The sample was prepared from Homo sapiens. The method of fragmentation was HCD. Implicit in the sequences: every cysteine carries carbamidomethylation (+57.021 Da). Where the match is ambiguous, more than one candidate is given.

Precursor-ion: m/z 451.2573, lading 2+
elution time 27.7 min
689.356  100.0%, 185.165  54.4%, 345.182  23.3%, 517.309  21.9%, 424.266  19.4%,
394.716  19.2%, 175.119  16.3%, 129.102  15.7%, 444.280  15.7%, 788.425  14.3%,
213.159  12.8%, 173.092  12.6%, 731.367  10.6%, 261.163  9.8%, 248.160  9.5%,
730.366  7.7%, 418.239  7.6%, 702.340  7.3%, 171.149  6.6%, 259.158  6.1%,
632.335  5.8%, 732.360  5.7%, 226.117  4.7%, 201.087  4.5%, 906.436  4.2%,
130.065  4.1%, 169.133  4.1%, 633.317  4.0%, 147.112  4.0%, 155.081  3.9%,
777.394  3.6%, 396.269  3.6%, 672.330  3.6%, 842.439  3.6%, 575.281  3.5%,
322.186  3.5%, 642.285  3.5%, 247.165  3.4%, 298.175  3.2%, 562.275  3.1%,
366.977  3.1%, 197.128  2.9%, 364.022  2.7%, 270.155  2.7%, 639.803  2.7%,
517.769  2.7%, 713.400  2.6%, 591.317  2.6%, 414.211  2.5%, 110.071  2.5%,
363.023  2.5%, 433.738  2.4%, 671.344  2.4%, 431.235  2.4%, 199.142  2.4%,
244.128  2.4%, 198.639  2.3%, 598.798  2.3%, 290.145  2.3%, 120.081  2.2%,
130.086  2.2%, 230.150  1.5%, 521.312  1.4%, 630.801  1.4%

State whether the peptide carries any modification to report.
No, none to report.

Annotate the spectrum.
175.119 [y1], 185.165 [a2], 213.159 [b2], 244.128 [KD internal], 259.158 [y4 2+], 290.145 [y2], 298.175 [b6-NH3 2+], 345.182 [y6 2+], 394.716 [y7 2+], 418.239 [y3], 517.309 [y4], 632.335 [y5], 671.344 [y6-H2O], 672.330 [y6-NH3], 689.356 [y6], 788.425 [y7]

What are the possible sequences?
* LVGDVKDR	confident, 99%

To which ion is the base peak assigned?
The identity of the m/z 689.356 peak is y6: the last 6 residues (GDVKDR), charge 1+.

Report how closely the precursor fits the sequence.
Theory gives m/z 451.2587; the error is then -3.1 ppm.

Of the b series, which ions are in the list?
b2.

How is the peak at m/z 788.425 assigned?
Assignment for m/z 788.425: y7, i.e. the last 7 residues (VGDVKDR), charge 1+.